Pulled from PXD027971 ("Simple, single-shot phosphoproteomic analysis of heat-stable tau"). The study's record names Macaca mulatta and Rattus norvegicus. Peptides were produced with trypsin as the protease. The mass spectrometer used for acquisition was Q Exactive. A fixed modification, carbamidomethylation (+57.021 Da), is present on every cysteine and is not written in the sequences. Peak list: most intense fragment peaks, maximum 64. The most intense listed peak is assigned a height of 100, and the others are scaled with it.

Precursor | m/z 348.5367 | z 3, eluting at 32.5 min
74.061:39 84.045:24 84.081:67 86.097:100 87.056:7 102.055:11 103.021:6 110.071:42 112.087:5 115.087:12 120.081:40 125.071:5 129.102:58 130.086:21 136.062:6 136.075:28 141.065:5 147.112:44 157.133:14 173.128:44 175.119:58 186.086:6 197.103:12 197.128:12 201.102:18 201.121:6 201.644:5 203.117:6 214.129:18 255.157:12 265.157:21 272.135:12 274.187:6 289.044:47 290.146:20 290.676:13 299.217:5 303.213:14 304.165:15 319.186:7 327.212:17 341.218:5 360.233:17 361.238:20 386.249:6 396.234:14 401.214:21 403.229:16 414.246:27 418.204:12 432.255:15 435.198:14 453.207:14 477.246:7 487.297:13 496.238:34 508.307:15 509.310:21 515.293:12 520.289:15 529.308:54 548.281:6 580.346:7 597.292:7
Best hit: GRISTPERK - 0.99
PTMs: none; Formula: C43H78N16O14; Calculated monoisotopic mass: 1042.5883 Da; Intensity explained: 47%; Backbone bonds with an ion: 7 of 8; Residues the ladder does not order: G1-R2
Peak identities: 74.061 y1(2+), 84.045 Imm-E-H2O, 84.081 Imm-K-NH3, 86.097 Imm-L/I, 102.055 Imm-E, 112.087 Imm-R-NH3, 129.102 y1-H2O, 130.086 y1-NH3, 147.112 y1, 197.103 b2-NH3, 214.129 b2, 265.157 y4(2+), 299.217 a3, 303.213 y2, 327.212 b3, 386.249 a4, 396.234 b4-H2O, 414.246 b4, 432.255 y3, 487.297 a5, 515.293 b5, 529.308 y4